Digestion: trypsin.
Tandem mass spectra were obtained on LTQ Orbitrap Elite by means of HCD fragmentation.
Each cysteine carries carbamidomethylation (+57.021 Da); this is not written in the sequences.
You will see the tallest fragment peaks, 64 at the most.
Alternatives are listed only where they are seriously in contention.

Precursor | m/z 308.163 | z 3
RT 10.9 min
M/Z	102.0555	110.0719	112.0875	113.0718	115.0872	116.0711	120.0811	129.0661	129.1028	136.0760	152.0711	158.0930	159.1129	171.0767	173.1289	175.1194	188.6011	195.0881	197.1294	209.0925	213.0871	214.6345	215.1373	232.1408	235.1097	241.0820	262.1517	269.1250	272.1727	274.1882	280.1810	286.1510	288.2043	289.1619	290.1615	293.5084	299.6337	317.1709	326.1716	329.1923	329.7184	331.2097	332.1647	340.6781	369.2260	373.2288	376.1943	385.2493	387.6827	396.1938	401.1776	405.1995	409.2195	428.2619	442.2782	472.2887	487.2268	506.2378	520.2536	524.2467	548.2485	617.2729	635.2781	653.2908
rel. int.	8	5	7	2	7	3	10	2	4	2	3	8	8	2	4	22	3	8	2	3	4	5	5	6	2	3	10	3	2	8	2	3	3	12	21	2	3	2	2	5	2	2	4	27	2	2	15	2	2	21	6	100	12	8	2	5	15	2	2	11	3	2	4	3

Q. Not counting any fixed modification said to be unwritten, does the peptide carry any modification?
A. No.

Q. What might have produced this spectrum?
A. LERDFSR
ID confidence: 99%
Could also be: none close

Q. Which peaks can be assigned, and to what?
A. [(102.0555, "imm(E)"), (112.0875, "imm(R-NH3)"), (120.0811, "imm(F)"), (158.0930, "y1-NH3"), (175.1194, "y1"), (215.1373, "a2"), (235.1097, "internal FS"), (262.1517, "y2"), (286.1510, "internal ER"), (332.1647, "y5-NH3++"), (340.6781, "y5++"), (396.1938, "y6-H2O++"), (401.1776, "internal ERD"), (405.1995, "y6++"), (409.2195, "y3"), (506.2378, "y4-H2O"), (524.2467, "y4"), (548.2485, "internal ERDF")]

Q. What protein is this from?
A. Unconventional myosin-Ib (MYO1B, O43795), residues 225 to 231.

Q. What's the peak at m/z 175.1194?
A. m/z 175.1194 corresponds to y1, i.e. the last residue (R), charge 1+.

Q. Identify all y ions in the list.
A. y1, y2, y3, y4, y5 and y6.

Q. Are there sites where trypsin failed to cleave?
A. The missed-cleavage count is 1, with no cut after R3.